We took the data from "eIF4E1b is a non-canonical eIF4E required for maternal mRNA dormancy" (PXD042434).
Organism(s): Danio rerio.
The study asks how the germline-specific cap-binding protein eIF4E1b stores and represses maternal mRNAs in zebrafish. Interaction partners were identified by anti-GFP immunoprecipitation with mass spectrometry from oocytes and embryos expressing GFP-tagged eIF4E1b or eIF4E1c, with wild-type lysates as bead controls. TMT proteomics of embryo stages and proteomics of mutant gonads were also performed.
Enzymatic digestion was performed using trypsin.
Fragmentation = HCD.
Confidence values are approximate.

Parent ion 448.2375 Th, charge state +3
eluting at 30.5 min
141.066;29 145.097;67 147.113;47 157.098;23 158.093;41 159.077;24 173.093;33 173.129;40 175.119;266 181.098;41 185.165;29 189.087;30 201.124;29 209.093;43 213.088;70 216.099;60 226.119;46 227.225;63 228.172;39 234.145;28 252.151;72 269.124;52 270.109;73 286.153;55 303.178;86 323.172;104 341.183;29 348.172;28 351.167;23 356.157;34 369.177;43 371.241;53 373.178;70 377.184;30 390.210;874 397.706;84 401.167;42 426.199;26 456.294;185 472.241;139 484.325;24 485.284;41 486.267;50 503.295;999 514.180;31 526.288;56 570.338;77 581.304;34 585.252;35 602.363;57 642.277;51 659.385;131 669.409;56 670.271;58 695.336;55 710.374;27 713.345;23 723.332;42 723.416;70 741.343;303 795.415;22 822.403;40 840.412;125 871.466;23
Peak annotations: 175.119 (y1+) | 303.178 (y2+) | 390.210 (y3+) | 503.295 (y4+) | 252.151 (y4++) | 602.363 (y5+) | 659.385 (y6+) | 871.466 (y8+) | 228.172 (b2+) | 472.241 (b4+) | 741.343 (b7+) | 840.412 (b8+) | 158.093 (y1-NH3+) | 286.153 (y2-NH3+) | 485.284 (y4-H2O+) | 486.267 (y4-NH3+) | 723.332 (b7-H2O+) | 822.403 (b8-H2O+) | 713.345 (a7+) | 157.098 (internal GV) | 173.129 (internal IS-CO) | 201.124 (internal IS) | 213.088 (internal DP) | 216.099 (internal SQ) | 270.109 (internal PDG) | 369.177 (internal PDGV)
Best candidate: VKEDPDGVISQR
Est. probability: 99%
Other possibilities: -
Precursor mass error: +1.4 ppm; Matched intensity: 67%; Bonds covered: 8 of 11; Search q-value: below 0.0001; Protein's organism: Danio rerio